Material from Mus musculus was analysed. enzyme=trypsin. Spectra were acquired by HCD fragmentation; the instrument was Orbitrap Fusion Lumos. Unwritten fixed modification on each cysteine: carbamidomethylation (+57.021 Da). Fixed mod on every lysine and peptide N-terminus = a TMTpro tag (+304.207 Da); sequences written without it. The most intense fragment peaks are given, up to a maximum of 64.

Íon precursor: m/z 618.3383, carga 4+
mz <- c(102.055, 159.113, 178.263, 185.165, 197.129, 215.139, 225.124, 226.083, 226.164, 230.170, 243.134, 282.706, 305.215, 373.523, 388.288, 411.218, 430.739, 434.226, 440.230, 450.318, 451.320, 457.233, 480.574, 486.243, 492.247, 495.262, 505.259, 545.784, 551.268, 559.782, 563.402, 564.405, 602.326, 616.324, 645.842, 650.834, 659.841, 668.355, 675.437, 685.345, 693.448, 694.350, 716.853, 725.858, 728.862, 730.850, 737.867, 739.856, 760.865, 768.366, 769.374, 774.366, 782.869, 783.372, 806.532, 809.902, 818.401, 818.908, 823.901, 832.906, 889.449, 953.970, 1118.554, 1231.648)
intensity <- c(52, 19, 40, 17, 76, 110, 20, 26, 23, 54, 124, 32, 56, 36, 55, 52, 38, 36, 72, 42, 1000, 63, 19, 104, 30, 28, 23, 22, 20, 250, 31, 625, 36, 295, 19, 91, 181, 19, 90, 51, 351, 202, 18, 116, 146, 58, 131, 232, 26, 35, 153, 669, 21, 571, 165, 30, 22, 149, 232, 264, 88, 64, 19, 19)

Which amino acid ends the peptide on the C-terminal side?
K, that is, lysine.

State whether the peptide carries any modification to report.
Nope.

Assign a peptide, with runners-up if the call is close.
* HFRDEELSCSVLELK (high, 99%)

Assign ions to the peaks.
451.320 y1 +K; 226.164 y1^2+; 564.405 y2 +L; 282.706 y2^2+; 693.448 y3 +E; 806.532 y4 +L; 430.739 b4^2+; 495.262 b5^2+ +E; 1118.554 b6 +E; 559.782 b6^2+; 373.523 b6^3+; 1231.648 b7 +L; 616.324 b7^2+; 411.218 b7^3+; 659.841 b8^2+ +S; 440.230 b8^3+; 739.856 b9^2+ +C; 783.372 b10^2+ +S; 832.906 b11^2+ +V; 889.449 b12^2+ +L; 953.970 b13^2+ +E; 675.437 y3-H2O; 551.268 b6-NH3^2+; 650.834 b8-H2O^2+; 730.850 b9-H2O^2+; 774.366 b10-H2O^2+; 823.901 b11-H2O^2+; 215.139 int. EL-CO; 225.124 int. EL-H2O; 243.134 int. EL; 102.055 imm E; 305.215 intact tag